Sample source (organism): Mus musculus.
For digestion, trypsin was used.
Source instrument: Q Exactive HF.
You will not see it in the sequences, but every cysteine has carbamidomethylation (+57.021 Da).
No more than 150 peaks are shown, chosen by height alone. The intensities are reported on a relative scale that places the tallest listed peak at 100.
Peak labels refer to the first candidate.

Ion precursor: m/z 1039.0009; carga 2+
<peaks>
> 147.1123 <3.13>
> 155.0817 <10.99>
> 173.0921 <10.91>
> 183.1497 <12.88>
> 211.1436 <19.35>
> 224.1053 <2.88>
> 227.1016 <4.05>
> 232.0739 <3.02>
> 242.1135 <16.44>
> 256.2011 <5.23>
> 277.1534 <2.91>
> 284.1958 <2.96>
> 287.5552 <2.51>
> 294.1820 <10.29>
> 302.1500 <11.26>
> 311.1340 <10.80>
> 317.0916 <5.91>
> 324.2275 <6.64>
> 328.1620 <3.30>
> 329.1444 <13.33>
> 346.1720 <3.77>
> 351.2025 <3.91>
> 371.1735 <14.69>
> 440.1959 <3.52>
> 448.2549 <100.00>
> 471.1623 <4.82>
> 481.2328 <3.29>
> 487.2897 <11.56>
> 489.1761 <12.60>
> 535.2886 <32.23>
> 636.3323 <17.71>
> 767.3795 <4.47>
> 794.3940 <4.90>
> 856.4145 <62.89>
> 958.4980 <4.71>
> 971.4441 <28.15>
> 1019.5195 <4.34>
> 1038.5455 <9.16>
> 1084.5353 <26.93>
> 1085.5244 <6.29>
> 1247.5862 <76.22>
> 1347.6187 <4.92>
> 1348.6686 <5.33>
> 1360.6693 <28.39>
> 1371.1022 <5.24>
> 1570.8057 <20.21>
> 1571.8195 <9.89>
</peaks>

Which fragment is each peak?
y(1) = 147.1123 | b(2)-H2O = 155.0817 | b(2) = 173.0921 | internal PL-CO = 183.1497 | internal PL = 211.1436 | b(3)-H2O = 242.1135 | y(2)-NH3 = 277.1534 | y(2) = 294.1820 | internal PGF = 302.1500 | internal PLI = 324.2275 | b(4)-H2O = 329.1444 | y(3) = 351.2025 | internal CPL = 371.1735 | y(4) = 448.2549 | internal PLIY = 487.2897 | b(5)-H2O = 489.1761 | y(5) = 535.2886 | y(6) = 636.3323 | y(8) = 856.4145 | y(9) = 971.4441 | y(10) = 1084.5353 | y(11) = 1247.5862 | y(12) = 1360.6693 | y(14) = 1570.8057 | y(14) iso1 = 1571.8195

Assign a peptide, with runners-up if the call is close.
ATSSCPLIYLDGYTSPGFK
Confidence: 99%

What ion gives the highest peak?
The identity of the m/z 448.2549 peak is y(4): the last 4 residues (PGFK), charge 1+.